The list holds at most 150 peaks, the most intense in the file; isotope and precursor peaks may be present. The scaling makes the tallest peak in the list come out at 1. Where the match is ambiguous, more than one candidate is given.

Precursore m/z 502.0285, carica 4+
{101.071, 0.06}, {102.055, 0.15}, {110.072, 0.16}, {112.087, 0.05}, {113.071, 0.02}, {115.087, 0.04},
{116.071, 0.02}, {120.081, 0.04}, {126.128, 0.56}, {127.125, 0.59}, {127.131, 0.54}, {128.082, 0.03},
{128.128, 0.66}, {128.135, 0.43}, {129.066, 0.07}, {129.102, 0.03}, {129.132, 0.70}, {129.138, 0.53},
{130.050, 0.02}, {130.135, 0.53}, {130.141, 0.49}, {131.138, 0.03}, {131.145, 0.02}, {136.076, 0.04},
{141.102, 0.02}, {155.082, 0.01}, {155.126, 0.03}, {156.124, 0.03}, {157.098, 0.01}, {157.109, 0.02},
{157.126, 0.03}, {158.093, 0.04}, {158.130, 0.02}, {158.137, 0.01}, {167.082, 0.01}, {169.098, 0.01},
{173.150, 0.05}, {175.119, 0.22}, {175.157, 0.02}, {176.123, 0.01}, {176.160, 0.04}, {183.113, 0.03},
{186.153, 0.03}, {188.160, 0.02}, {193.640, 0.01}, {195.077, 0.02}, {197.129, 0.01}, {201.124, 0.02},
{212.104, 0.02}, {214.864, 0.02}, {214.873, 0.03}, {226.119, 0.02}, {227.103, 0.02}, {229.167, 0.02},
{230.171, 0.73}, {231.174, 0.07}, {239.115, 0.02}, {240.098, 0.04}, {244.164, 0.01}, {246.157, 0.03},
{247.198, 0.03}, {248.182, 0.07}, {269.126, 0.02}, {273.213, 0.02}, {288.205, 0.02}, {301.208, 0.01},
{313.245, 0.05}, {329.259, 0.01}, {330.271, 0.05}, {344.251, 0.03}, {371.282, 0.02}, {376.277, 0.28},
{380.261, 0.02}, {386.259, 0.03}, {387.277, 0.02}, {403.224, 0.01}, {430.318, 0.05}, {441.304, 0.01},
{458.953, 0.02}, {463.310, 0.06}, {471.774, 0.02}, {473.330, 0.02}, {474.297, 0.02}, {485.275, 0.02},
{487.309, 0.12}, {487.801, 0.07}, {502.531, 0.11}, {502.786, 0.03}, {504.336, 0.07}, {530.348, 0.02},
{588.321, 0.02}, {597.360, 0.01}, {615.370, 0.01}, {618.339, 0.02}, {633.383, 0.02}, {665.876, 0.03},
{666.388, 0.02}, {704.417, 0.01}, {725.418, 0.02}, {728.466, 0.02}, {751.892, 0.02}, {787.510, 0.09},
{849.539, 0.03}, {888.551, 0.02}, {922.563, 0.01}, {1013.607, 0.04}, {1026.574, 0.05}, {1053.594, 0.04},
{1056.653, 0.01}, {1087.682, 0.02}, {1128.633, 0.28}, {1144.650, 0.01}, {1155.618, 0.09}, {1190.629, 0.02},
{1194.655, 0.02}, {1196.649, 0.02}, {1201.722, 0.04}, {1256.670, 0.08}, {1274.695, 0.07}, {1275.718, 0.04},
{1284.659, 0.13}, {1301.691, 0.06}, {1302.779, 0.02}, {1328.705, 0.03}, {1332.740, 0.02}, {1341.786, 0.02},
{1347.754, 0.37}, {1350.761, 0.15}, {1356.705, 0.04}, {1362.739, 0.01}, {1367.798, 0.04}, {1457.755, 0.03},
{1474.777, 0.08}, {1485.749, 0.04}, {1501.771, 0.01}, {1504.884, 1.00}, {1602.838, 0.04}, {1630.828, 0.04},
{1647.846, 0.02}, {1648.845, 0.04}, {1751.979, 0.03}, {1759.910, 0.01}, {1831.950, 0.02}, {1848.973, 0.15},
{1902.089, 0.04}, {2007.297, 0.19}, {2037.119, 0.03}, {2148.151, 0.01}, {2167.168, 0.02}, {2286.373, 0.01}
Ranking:
  [+229.1629]-REQLMREEAEQK[+229.1629]: probable, 90%
Molecular formula: C78[13C]8H147N23[15N]2O27S
Theoretical neutral mass: 2004.0828 Da
Precursor mass error: +1.0 ppm
Share of listed intensity explained: 55%
Bond coverage: 6 of 11
Observed mass: 2004.085 Da
Order not fixed by the main ion series: E2-Q3, L4-E8
Identified fragments:
ion	m/z
imm Q	101.07
imm E	102.06
imm R-17	112.09
reporter	126.13
reporter	127.13
reporter	127.13
reporter	128.13
reporter	128.14
reporter	129.13
reporter	129.14
reporter	130.14
reporter	130.14
reporter	131.14
reporter	131.15
b1^2+	193.64
cleaved tag	230.17
cleaved tag isotope	231.17
y1	376.28
y2-17	487.31
y2	504.34
a3	615.37
y3	633.38
y4	704.42
b6-17	1026.57
b7-17	1155.62
b8-17	1284.66
b8	1301.69
y9	1362.74
b10	1501.77

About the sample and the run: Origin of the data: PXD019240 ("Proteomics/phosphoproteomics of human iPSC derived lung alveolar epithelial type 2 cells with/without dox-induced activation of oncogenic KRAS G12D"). This one is from Homo sapiens. Experimental condition: strain: iPSC line with NKX2-1 GFP and SFTPC tdTomato reporters; material: iPSC-derived alveolar epithelial type 2 cells; genotype: doxycycline-inducible KRAS G12D in AAVS1; extract: whole proteome; tmt mix: doxycycline vs vehicle. The proteins had been digested by trypsin. Spectra from Q Exactive HF-X. The software merged each recognised isotope cluster into one peak at charge 1.